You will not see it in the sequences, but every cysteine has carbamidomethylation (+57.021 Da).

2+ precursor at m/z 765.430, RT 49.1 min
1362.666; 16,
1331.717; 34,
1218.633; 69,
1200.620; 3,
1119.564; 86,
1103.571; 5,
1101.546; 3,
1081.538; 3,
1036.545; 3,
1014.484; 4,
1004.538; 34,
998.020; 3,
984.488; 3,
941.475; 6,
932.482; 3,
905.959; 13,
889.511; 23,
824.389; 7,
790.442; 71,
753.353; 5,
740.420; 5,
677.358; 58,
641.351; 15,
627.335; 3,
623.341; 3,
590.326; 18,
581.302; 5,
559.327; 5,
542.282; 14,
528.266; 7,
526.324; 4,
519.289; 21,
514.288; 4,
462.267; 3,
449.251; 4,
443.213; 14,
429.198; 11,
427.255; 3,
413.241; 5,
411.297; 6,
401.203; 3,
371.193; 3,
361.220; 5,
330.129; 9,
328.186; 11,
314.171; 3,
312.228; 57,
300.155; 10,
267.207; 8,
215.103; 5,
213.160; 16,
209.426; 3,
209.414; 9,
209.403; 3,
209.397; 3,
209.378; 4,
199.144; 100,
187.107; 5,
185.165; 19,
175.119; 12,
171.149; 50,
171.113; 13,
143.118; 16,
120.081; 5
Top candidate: VVIVDDVISAGTSVR (99%)
Monoisotopic mass: 1528.8461 Da | Intensity explained: 79% | Bond coverage: 12 of 14 | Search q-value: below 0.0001 | Protein's organism: Cupriavidus necator | Order not shown by the fragments: S13-V14
Labelled peaks: a2 171.149; y1 175.119; internal VI-CO 185.165; internal SV 187.107; b2 199.144; internal VI 213.160; internal VD 215.103; b3 312.228; internal IVD 328.186; internal VDD 330.129; y3 361.220; b4 411.297; internal VIVD 427.255; internal VDDV 429.198; internal IVDD 443.213; y4 462.267; y5 519.289; b5 526.324; y6 590.326; b6-H2O 623.341; b6 641.351; y7 677.358; b7 740.420; y8 790.442; y9 889.511; y10 1004.538; y11-H2O 1101.546; y11 1119.564; y12-H2O 1200.620; y12 1218.633; y13 1331.717
Likely also present: GLELAPITHPNDLVAGDTASFR (3+, m/z 765.40): b2 171.113; b3 300.155; b4 413.241; y5 581.302; y7 753.353; y8 824.389; y10 1036.545; y13 1362.666

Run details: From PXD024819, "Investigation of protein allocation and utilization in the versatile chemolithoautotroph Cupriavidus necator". The sample material stems from Cupriavidus necator H16. The sample: strain: H16 (DSM 428); genome: GCA_000009285.2; material: whole cells; setting: chemostat steady state; medium: minimal medium, ammonium limitation (fructose carbon source); dilution rate: 0.20 per hour. The protease here was trypsin. Fragment spectra were generated by HCD and measured on Q Exactive HF.